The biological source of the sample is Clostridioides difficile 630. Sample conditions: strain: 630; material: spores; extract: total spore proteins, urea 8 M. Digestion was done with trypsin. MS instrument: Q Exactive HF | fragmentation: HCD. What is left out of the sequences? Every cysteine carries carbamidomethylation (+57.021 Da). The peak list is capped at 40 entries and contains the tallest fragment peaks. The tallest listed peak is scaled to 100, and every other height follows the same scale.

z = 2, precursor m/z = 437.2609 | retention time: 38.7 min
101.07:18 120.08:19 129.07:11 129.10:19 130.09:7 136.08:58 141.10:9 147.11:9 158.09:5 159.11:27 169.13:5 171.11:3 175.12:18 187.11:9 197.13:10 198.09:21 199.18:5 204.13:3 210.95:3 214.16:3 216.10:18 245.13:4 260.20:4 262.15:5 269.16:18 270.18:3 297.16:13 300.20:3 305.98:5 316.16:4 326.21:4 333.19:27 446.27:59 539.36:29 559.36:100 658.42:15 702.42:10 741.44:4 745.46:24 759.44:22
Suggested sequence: GASVLLASR [secure, 99%]
Precursor error: -0.8 ppm | Intensity explained: 60% | Cleavages seen: 7 of 8 | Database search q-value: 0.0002 | Source protein: Transcriptional repressor ccpn (CD630_24120, Q181Z7) | Organism: Clostridioides difficile | Measured neutral mass: 872.507 Da
Peaks accounted for: a(2) at 101.07; b(2) at 129.07; y(1)-NH3 at 158.09; internal SV-CO at 159.11; y(1) at 175.12; internal SV at 187.11; b(3)-H2O at 198.09; b(3) at 216.10; y(2)-NH3 at 245.13; y(2) at 262.15; b(4)-H2O at 297.16; y(3)-NH3 at 316.16; y(3) at 333.19; y(4) at 446.27; y(5) at 559.36; y(6) at 658.42; y(7) at 745.46